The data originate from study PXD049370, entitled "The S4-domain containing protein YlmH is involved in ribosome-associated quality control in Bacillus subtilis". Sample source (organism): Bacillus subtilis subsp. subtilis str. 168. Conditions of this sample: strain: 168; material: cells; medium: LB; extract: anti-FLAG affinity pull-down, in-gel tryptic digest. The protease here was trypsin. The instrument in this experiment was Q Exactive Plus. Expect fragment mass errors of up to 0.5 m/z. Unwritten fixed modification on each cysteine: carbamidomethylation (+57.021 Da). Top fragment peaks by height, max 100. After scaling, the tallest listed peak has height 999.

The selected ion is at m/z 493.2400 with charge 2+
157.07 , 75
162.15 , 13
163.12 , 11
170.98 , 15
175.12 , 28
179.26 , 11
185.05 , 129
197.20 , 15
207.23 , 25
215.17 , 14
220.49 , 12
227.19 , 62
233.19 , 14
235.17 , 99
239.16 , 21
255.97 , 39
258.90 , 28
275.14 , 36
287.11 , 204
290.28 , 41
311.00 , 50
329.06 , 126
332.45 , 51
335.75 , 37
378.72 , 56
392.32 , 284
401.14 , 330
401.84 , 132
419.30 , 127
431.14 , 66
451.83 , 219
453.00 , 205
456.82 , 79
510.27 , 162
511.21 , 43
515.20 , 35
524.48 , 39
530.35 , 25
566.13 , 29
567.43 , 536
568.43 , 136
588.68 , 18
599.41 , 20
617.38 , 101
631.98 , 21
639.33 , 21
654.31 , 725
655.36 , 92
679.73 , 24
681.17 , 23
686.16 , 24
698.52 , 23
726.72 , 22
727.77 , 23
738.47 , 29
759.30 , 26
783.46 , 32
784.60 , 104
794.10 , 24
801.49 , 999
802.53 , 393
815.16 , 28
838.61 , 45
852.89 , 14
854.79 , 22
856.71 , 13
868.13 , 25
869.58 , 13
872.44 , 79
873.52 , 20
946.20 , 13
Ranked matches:
  LAFSGGYDR 0.99
Calculated mass: 984.4665 Da
Error: -1.1 ppm
Intensity explained: 62%
Backbone bonds with an ion: 7 of 8
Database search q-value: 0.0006
Protein match: Ribosome-associated protein quality control protein P2 (rqcP2, P71020)
Precursor neutral mass: 984.465 Da
Termini: one end was not made by the enzyme
Order not shown by the fragments: G6-Y7
Peaks accounted for: 175.12 (y1), 185.05 (b2), 290.28 (y2), 392.32 (y7-H2O++), 401.14 (y7++ or b4-H2O), 419.30 (b4), 510.27 (y4), 511.21 (y4 isotope), 515.20 (b6-H2O), 567.43 (y5), 568.43 (y5 isotope), 654.31 (y6), 655.36 (y6 isotope), 801.49 (y7), 802.53 (y7 isotope), 872.44 (y8), 873.52 (y8 isotope)